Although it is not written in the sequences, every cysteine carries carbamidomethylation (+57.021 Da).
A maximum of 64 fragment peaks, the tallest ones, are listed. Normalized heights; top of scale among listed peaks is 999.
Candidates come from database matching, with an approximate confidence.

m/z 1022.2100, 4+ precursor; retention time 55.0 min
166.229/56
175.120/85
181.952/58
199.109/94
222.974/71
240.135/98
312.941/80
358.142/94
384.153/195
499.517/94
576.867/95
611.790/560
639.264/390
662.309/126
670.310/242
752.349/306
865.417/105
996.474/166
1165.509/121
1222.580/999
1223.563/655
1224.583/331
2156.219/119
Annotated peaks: 175.12 y1, 199.11 int(TP), 240.14 b2-H2O, 384.15 int(PNGD), 611.79 y10 2+, 639.26 y5, 662.31 y11 2+, 670.31 b6, 752.35 y6, 996.47 y8, 1222.58 y10
Top candidate: KEPDAEPAEGEEEEAQPAATDAPNGDLTPEMILSMMDR isolated at M+1 - toss-up, 55%

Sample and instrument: The sample was sourced from Homo sapiens. Cleaved with trypsin. Precursors were fragmented using HCD.